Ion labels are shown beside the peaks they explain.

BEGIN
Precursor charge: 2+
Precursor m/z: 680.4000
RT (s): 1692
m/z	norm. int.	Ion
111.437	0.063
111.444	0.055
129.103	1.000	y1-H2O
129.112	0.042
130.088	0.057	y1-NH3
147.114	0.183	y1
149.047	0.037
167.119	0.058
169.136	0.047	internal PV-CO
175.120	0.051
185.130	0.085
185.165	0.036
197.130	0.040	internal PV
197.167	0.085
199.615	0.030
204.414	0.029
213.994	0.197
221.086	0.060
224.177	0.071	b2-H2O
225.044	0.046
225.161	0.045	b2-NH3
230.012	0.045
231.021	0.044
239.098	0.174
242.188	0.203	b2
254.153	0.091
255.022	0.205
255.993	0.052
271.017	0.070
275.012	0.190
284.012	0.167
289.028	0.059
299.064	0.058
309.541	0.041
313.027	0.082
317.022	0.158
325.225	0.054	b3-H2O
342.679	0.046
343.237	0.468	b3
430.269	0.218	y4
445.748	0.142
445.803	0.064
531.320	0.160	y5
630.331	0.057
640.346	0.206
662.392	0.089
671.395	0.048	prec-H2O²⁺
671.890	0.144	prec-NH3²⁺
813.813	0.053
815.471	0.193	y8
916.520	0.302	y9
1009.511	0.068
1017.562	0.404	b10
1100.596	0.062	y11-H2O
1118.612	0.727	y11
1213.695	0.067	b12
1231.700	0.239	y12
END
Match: KLTTTGQVTSPVK 99%
Modifications: none
Chemical formula: C59H106N16O20
Monoisotopic mass: 1358.7769 Da
Error: +6.3 ppm
From protein: DNA ligase 3 (LIG3, P49916)
Species: Homo sapiens

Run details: The sample under study is from Homo sapiens. The experiment used HCD for fragmentation.